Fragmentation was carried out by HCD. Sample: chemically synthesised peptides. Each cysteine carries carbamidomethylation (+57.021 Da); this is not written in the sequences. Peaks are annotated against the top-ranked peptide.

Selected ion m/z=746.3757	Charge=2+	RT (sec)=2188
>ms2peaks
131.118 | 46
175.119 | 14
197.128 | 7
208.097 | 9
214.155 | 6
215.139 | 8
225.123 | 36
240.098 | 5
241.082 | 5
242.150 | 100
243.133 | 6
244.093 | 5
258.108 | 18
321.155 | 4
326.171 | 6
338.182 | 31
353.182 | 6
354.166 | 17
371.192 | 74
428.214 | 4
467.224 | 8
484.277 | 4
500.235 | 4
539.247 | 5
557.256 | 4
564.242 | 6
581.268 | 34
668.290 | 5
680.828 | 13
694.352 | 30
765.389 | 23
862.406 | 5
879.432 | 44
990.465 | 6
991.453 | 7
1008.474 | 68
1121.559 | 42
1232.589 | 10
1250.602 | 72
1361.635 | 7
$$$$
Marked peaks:
y1: 175.119
y2: 338.182
y3: 467.224
y4: 581.268
y5: 694.352
y6: 765.389
y7: 879.432
y8: 1008.474
y9: 1121.559
y10: 1250.602
b2: 242.150
b3: 371.192
b4: 484.277
y2-NH3: 321.155
y4-NH3: 564.242
y7-NH3: 862.406
y8-H2O: 990.465
y8-NH3: 991.453
y10-H2O: 1232.589
y11-NH3: 1361.635
y11-H2O 2+: 680.828
b2-NH3: 225.123
b3-H2O: 353.182
b3-NH3: 354.166
a2: 214.155
int EI-CO: 215.139
int QE-H2O: 240.098
int EI: 243.133
int EN: 244.093
int QE: 258.108
int IENA: 428.214
int QEIE: 500.235
Leading candidate: LQEIENAINEYR 0.99
Molecular formula: C64H102N18O23 | Calculated monoisotopic mass: 1490.7365 Da | Share of listed intensity explained: 89% | Bond coverage: 10 of 11 | Observed mass: 1490.737 Da